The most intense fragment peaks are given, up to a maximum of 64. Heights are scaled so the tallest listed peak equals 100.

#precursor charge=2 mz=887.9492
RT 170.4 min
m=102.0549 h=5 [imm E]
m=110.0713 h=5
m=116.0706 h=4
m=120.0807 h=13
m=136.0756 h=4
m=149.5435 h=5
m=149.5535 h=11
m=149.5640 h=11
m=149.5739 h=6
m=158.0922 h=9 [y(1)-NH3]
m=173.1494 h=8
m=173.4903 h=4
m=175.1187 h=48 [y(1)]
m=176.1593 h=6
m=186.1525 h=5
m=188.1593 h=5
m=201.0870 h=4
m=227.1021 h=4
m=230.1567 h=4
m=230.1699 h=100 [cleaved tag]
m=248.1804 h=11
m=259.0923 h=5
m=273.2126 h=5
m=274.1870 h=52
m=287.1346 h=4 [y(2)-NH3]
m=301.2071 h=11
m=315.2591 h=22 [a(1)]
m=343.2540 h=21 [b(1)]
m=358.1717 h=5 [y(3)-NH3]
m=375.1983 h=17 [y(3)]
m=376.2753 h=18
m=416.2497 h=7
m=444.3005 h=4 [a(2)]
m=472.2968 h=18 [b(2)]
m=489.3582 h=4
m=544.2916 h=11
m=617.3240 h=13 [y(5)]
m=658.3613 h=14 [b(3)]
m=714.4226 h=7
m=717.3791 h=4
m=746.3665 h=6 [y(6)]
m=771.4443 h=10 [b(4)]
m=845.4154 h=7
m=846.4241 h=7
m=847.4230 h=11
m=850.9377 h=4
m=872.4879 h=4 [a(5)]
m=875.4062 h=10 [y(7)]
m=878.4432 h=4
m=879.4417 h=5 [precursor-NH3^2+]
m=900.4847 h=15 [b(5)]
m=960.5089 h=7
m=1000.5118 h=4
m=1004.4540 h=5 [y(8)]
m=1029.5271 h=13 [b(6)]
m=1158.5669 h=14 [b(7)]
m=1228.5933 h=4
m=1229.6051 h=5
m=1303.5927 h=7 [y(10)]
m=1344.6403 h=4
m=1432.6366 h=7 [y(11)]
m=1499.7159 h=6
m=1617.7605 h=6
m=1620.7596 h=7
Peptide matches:
#1 (tmt)-IEE(cam)LEEEIEAER (prob. 45%)
#2 (tmt)-IEE(cam)LEEELEAER (prob. 45%)

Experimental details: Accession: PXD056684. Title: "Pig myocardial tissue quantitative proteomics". Biological source: Sus scrofa domesticus. Digestion: trypsin. Note that the data were acquired on Orbitrap Fusion with HCD fragmentation.